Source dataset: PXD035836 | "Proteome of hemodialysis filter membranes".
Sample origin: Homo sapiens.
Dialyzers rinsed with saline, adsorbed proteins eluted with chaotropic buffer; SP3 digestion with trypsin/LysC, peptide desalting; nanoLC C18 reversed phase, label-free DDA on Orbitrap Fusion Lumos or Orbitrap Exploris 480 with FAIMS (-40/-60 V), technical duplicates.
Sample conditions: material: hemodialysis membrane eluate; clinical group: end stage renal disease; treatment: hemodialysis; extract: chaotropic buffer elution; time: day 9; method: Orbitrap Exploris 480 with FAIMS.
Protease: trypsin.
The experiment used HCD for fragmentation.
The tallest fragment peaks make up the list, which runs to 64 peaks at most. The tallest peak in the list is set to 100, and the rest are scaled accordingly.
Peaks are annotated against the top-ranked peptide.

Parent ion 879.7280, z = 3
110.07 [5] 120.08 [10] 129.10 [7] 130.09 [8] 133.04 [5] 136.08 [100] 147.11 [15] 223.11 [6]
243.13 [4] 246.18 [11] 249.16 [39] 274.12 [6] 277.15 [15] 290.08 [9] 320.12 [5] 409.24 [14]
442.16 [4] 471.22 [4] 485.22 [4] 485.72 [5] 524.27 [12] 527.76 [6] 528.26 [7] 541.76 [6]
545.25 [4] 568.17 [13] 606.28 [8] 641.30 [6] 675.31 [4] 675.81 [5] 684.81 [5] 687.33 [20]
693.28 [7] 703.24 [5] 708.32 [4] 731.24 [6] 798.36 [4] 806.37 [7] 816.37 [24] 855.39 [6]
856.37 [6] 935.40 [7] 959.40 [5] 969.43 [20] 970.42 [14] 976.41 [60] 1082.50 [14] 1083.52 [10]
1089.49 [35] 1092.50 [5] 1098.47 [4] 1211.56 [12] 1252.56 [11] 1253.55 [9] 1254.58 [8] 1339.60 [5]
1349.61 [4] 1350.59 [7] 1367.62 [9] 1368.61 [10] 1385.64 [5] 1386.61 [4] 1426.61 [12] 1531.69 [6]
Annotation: [(147.11, "y1+"), (246.18, "y2+"), (409.24, "y3+"), (524.27, "y4+"), (687.33, "y5+"), (816.37, "y6+"), (976.41, "y7+"), (1089.49, "y8+"), (545.25, "y8++"), (1252.56, "y9+"), (1339.60, "y10+"), (1426.61, "y11+"), (277.15, "b2+"), (708.32, "b5+"), (855.39, "b6+"), (969.43, "b7+"), (485.22, "b7++"), (1082.50, "b8+"), (541.76, "b8++"), (1211.56, "b9+"), (606.28, "b9++"), (1385.64, "b11+"), (129.10, "y1-H2O+"), (130.09, "y1-NH3+"), (798.36, "y6-H2O+"), (1098.47, "y17-H2O++"), (1253.55, "y19-H2O++"), (1367.62, "b11-H2O+"), (684.81, "b11-NH3++"), (249.16, "a2+"), (243.13, "internal-LE"), (274.12, "internal-LC[Carbamidomethyl]"), (290.08, "internal-C[Carbamidomethyl]E"), (442.16, "internal-YDY"), (568.17, "internal-C[Carbamidomethyl]EYD"), (110.07, "immonium H"), (120.08, "immonium F"), (133.04, "immonium C(cam)"), (136.08, "immonium Y"), (485.72, "b7++ M+1"), (1368.61, "b11-H2O+ M+1")]
ID: LYFM[Oxidation]HFNLESSYLC[Carbamidomethyl]EYDYVK, 99%
Mods: oxidation on M4 and carbamidomethylation on C14
Monoisotopic mass: 2636.1603 Da
Precursor error: +0.7 ppm
Intensity explained: 80%
Bond coverage: 16 of 19
Protein match: Mannan-binding lectin serine protease 1 (MASP1, P48740)
Protein positions: 60-79
Order not fixed by the main ion series: L1-Y2, F3-H5